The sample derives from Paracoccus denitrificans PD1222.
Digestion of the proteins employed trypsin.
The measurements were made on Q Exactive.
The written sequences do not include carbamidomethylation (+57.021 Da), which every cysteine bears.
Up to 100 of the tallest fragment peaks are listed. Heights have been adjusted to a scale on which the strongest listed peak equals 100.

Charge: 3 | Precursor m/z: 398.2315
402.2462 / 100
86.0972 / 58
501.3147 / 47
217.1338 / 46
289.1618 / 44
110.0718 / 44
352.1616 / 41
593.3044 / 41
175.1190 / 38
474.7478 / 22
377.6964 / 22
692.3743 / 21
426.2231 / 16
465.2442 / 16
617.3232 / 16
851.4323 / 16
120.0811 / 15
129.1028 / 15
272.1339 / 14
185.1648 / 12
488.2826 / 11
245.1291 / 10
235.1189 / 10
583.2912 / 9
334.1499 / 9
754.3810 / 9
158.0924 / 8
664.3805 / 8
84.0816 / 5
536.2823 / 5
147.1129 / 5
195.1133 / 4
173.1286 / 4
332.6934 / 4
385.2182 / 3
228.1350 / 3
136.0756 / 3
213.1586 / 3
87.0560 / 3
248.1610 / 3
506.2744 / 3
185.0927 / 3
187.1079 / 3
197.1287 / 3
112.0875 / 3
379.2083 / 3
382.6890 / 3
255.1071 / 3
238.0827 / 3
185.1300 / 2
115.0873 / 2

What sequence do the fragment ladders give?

The precursor ion (m/z 398.2315, charge 3+) has a neutral mass of 1191.673 Da.

In the y series, reading runs from the C-terminus and begins at water plus a proton (19.018):
y1 175.1190: +156.1012 = R
y2 289.1618: +114.0428 = N
y3 402.2462: +113.0844 = L/I
y4 501.3147: +99.0685 = V
Step from the last y ion to MH+: 691.37 = an open gap

The b series is read from the N-terminus and starts from a proton (1.007):
b 352.1616: +351.1543 = an open gap
b 465.2442: +113.0826 = L/I
b 536.2823: +71.0381 = A
b 593.3044: +57.0221 = G
b 692.3743: +99.0699 = V

From these steps alone: (351.1543 Da)LAGVVLNR. I and L are not distinguished.

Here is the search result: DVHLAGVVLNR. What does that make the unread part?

351.1543 = DVH (calculated 351.154)
The peptide's calculated mass is 1191.672 Da.

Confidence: firm
Interpreted peaks:
| m/z | ion |
|---|---|
| 86.0972 | Imm-L/I |
| 87.0560 | Imm-N |
| 110.0718 | Imm-H |
| 112.0875 | Imm-R-NH3 |
| 158.0924 | y(1)-NH3 |
| 175.1190 | y(1) |
| 185.1300 | LA internal |
| 185.1648 | VL-CO internal |
| 187.1079 | a(2) |
| 213.1586 | VL internal |
| 228.1350 | LN internal |
| 272.1339 | y(2)-NH3 |
| 289.1618 | y(2) |
| 334.1499 | b(3)-H2O |
| 352.1616 | b(3) |
| 379.2083 | HLAG internal |
| 385.2182 | y(3)-NH3 |
| 402.2462 | y(3) |
| 465.2442 | b(4) |
| 501.3147 | y(4) |
| 536.2823 | b(5) |
| 593.3044 | b(6) |
| 664.3805 | a(7) |
| 692.3743 | b(7) |